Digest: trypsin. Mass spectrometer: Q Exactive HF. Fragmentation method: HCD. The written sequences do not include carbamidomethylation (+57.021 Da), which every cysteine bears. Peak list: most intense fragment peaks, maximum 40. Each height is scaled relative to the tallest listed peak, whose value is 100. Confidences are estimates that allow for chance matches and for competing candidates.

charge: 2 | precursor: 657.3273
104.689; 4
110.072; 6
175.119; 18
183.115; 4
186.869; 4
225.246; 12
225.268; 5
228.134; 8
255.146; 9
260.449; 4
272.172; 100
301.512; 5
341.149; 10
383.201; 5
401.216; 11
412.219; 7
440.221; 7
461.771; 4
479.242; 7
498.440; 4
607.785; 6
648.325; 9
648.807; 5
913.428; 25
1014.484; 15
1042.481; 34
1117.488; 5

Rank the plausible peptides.
LNEGVERDEPR (almost certain, 99%)

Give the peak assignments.
175.12 (y1), 272.17 (y2), 401.22 (y3), 479.24 (y8^2), 228.13 (b2), 1042.48 (b9), 255.15 (y2-NH3), 383.20 (y3-H2O), 1014.48 (a9), 648.33 (parent-H2O^2), 648.81 (parent-NH3^2)

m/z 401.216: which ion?
For m/z 401.216, the assignment is y3: the last 3 residues (EPR), charge 1+.

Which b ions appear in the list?
b2 and b9.

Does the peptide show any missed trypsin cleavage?
1 left uncut: after R7.